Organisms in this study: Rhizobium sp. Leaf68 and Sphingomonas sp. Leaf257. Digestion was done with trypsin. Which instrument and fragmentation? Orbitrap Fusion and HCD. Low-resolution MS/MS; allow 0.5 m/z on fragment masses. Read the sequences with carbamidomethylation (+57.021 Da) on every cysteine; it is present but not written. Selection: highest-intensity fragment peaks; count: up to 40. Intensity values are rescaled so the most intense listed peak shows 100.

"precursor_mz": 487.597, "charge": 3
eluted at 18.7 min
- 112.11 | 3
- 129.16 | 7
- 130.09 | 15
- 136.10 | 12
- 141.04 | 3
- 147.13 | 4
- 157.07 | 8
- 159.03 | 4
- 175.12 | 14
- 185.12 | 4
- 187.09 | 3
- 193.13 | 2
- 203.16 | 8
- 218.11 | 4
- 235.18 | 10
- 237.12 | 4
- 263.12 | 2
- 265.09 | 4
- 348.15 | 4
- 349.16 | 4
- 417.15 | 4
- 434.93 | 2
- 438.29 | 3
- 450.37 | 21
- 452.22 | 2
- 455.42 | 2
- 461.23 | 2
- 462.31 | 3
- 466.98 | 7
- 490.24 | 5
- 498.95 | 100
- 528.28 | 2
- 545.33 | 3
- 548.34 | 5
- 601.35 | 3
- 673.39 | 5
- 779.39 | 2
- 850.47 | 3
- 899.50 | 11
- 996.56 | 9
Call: TTYVPPEKQAQAK
Probability correct: 99%
Lower-ranked matches: none
Chemical formula: C65H105N17O21
Calculated monoisotopic mass: 1459.7671 Da
Intensity explained: 74%
Bonds covered: 9 of 12
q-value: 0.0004
Protein: DUF883 domain-containing protein (N4G62_06160, A0ABU5LNV4)
Location: 2-14
Order not shown by the fragments: P6-E7, A10-Q11
Assigned peaks: y1-H2O 129.16, y1-NH3 130.09, immonium Y 136.10, y1 147.13, a2 175.12, b2-H2O 185.12, b2 203.16, y2 218.11, b3-H2O 348.15, y4 417.15, y8++ 450.37, y9++ 498.95, y5-NH3 528.28, y5 545.33, y10++ 548.34, y6 673.39, y8 899.50, y9 996.56